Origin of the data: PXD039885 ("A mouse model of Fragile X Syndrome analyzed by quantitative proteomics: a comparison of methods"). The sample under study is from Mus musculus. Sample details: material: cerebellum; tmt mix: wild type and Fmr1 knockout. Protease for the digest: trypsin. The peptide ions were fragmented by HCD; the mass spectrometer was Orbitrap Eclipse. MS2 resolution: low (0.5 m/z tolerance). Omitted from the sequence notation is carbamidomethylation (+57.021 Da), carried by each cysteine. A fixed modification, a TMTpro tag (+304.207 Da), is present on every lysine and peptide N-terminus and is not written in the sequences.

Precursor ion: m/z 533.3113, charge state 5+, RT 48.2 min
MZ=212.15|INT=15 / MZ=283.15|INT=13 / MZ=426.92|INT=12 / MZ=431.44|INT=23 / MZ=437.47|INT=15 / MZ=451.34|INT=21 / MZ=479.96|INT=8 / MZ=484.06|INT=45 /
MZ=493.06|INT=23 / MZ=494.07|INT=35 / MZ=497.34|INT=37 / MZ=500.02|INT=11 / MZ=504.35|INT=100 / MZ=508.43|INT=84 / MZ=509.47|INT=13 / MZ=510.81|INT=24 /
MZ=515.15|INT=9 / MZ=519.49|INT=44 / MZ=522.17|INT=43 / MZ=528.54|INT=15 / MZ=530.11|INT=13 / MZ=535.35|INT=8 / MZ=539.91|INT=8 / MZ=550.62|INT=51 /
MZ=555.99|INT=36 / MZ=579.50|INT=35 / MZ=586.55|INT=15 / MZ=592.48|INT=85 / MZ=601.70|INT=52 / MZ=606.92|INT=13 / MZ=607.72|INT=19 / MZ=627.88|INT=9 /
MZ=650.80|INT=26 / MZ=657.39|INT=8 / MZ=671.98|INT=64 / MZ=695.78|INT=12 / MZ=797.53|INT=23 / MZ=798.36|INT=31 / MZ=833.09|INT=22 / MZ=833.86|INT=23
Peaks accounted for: 431.44 y6++; 437.47 b5++; 451.34 y1; 494.07 b6++ or b10+++; 500.02 y7++; 508.43 y2; 509.47 y2 iso1; 522.17 y12+++; 530.11 prec-H2O^5; 535.35 y8++; 550.62 b7++; 555.99 b12+++; 579.50 y3; 601.70 b13+++; 606.92 b8++; 797.53 b11++; 833.09 b12++
Likeliest peptide: VRLAELLLEHDAHPNAAGK
P(correct): 0.99
Elemental formula: C106[13C]14H198N30[15N]4O33
Matched intensity: 43%
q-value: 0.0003
Species: Mus musculus
Order taken from the database: V1-E5, E9-D11, P14-A16